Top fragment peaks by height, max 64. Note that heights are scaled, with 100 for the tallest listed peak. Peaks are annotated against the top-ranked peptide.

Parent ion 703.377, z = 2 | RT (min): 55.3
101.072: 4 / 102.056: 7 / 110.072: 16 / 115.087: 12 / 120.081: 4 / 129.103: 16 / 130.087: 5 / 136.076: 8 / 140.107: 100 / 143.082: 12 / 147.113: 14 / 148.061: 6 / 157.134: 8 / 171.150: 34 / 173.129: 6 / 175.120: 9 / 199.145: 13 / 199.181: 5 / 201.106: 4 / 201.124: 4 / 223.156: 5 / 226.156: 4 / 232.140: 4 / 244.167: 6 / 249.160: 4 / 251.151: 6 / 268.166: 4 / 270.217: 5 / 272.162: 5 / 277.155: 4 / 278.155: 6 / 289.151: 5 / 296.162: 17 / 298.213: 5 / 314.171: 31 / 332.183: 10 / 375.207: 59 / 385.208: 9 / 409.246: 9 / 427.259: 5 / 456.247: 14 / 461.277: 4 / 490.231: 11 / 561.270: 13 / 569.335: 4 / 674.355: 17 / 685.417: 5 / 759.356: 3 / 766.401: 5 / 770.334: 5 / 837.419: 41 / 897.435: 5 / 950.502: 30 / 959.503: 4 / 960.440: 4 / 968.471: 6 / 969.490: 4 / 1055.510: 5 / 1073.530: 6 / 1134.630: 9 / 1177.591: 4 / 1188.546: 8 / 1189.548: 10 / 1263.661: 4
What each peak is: 147.113 = y1+; 278.155 = y2+; 375.207 = y3+; 490.231 = y4+; 561.270 = y5+; 674.355 = y6+; 837.419 = y7+; 950.502 = y8+; 1134.630 = y9+; 1263.661 = y10+; 143.082 = b2+; 456.247 = b4+; 569.335 = b5+; 129.103 = y1-H2O+; 130.087 = y1-NH3+; 115.087 = a2+; 385.208 = AEK(prop) internal; 409.246 = EK(prop)L-H2O internal; 427.259 = EK(prop)L internal; 461.277 = K(prop)LY internal; 102.056 = immonium E; 136.076 = immonium Y
Sequence: AAEK(prop)LYLADPMK
Confidence in the match: very likely, 90%
Not ruled out: none
Modified residues: propionylation on K4; Formula: C64H104N14O19S; Bond coverage: 10 of 11; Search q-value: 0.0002; Protein match: Signal recognition particle 9 kDa protein (SRP9, P49458); Taxon: Homo sapiens; Observed mass: 1404.739 Da; Order not shown by the fragments: none

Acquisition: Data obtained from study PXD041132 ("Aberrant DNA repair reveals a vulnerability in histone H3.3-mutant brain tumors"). Material from Homo sapiens was analysed. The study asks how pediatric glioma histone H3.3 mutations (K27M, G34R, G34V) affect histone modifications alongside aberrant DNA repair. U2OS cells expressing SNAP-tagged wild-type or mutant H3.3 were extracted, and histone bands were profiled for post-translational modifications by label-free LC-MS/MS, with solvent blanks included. Sample conditions: strain: U2OS; material: cells (histone gel bands from total extract). Proteins were proteolysed with trypsin. Measured on Q Exactive HF (HCD).